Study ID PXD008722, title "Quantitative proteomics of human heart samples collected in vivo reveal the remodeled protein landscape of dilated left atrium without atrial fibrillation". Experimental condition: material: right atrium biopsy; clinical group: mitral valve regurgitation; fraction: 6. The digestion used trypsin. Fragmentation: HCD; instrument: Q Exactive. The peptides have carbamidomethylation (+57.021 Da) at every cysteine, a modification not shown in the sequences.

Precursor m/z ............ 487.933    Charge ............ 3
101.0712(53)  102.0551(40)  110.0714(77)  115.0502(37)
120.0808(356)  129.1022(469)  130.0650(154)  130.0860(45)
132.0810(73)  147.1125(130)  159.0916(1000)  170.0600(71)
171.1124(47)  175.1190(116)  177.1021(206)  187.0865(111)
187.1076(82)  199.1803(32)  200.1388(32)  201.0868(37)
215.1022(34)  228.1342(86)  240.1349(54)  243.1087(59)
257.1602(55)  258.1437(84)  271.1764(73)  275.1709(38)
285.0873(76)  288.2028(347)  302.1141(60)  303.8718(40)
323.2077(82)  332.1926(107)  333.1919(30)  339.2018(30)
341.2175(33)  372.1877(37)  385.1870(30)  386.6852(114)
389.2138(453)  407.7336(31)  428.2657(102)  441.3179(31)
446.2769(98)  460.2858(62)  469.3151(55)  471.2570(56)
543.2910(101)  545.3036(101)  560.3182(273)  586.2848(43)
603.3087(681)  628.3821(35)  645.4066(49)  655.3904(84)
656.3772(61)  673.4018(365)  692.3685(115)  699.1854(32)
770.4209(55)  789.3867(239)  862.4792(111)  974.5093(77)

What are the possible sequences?
GFKLNIWDVGGQK
Estimated confidence: 99%

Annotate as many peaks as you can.
101.0712 Q immonium, 115.0502 internal-GG, 120.0808 F immonium, 129.1022 y1-H2O, 130.0860 y1-NH3, 147.1125 y1, 159.0916 W immonium, 177.1021 a2, 187.0865 b2-H2O, 187.1076 internal-DV-CO, 200.1388 internal-LN-CO, 215.1022 internal-DV, 228.1342 internal-LN, 243.1087 internal-GGQ, 257.1602 y2-H2O, 258.1437 y2-NH3, 275.1709 y2, 302.1141 internal-WD, 332.1926 y3, 333.1919 b3, 341.2175 internal-LNI, 372.1877 y4-NH3, 386.6852 y7-NH3^2, 389.2138 y4, 428.2657 b4-H2O, 446.2769 b4, 469.3151 internal-KLNI, 471.2570 y5-NH3, 543.2910 b5-NH3, 560.3182 b5, 586.2848 y6-NH3, 603.3087 y6, 645.4066 a6, 655.3904 b6-H2O, 656.3772 b6-NH3, 673.4018 b6, 789.3867 y7, 974.5093 b8

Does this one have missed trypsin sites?
The chain stayed uncut after K3, which makes 1.

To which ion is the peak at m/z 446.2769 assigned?
The identity of the m/z 446.2769 peak is b4: the first 4 residues (GFKL), charge 1+.

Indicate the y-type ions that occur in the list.
y1, y2, y3, y4, y6 and y7.

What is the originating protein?
ADP-ribosylation factor-like protein 2 (ARL2, P36404), residues 59 to 71.